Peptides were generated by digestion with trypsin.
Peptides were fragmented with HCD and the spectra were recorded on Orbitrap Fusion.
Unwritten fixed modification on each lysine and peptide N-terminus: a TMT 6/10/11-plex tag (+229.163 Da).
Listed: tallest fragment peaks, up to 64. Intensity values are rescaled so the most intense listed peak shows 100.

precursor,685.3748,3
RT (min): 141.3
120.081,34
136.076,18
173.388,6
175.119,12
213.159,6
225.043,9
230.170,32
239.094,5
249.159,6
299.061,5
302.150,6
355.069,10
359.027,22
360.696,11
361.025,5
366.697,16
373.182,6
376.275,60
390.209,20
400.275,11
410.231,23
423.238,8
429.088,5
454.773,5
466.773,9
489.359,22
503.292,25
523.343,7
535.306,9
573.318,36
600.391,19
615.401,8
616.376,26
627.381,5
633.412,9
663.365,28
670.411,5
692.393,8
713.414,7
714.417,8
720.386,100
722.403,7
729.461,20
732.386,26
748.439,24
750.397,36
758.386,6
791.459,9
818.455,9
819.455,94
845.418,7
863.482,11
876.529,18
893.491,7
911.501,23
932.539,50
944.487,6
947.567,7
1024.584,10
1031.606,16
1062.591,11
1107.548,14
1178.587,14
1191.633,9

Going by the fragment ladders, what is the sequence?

Precursor neutral mass is 2053.103 Da (m/z 685.3748, charge state 3+).

y ladder (C-terminus first), start = water + proton (19.018):
y1 175.119: +156.101 = R
y3 390.209: +215.090 = maybe N + T, or Q + S; order not shown
y4 503.292: +113.083 = L/I
y5 616.376: +113.084 = L/I
y6 729.461: +113.085 = L/I
y7 876.529: +147.068 = F
y8 947.567: +71.038 = A
y9 1062.591: +115.024 = D
y10 1191.633: +129.042 = E
Whole peptide (MH+) minus the last y ion: 862.48 = a gap of unknown composition

b series from the N-terminal end, starting value H+ (1.007):
b 535.306: +534.299 = a gap of unknown composition
b 663.365: +128.059 = Q
b 750.397: +87.032 = S
b 863.482: +113.085 = L/I
b 1107.548: +244.066 = maybe D + E; order not shown
b 1178.587: +71.039 = A

The steps fix [534.299 Da]QSLEDAFLLL[215.090 Da]R, where a mass stands for residues that they leave open. Mass does not tell L from I, so L stands for either.

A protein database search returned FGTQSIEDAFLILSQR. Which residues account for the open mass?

534.299 = (tmt)-FGT (calculated 534.300)
215.090 = SQ (calculated 215.091)
The whole peptide comes to 2053.105 Da, against 2053.103 measured.

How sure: 99%
Annotation:
| m/z | ion |
|---|---|
| 120.08 | imm F |
| 175.12 | y1 |
| 230.17 | cleaved tag |
| 373.18 | y3-NH3 |
| 390.21 | y3 |
| 503.29 | y4 |
| 535.31 | b3 |
| 616.38 | y5 |
| 663.37 | b4 |
| 722.40 | a5 |
| 729.46 | y6 |
| 732.39 | b5-H2O |
| 750.40 | b5 |
| 863.48 | b6 |
| 876.53 | y7 |
| 947.57 | y8 |
| 1062.59 | y9 |
| 1107.55 | b8 |
| 1178.59 | b9 |
| 1191.63 | y10 |